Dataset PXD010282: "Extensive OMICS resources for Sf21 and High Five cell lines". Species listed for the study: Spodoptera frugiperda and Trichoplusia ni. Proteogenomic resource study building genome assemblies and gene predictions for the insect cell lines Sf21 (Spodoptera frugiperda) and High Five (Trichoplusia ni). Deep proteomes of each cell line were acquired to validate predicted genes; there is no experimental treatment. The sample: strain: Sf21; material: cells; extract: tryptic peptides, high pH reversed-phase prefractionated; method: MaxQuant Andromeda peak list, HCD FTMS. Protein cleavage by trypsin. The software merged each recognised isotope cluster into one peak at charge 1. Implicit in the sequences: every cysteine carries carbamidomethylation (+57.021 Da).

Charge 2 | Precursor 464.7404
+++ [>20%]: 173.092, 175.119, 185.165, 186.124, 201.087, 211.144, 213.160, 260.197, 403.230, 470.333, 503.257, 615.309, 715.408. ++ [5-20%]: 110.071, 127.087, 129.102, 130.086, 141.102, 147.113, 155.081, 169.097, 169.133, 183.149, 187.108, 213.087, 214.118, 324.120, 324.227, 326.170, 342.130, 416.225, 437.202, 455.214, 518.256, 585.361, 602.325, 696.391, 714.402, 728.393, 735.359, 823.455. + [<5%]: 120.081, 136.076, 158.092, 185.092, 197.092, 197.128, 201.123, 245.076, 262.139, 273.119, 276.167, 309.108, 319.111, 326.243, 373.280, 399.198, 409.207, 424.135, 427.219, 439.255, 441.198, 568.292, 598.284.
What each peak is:
615.309  y5
201.087  b2
173.092  a2
175.119  y1
403.230  y3
518.256  y4
728.393  y6
326.170  internal LPD
455.214  internal ELPD
439.255  internal LPDI
441.198  internal PDID
158.092  y1-NH3
598.284  y5-NH3
273.119  y2-NH3
Candidate: AELPDIDR
Confidence in the match: confident
Modifications: none | Chemical formula: C39H65N11O15 | Precursor mass error: +0.1 ppm | Backbone bonds with an ion: 5 of 7 | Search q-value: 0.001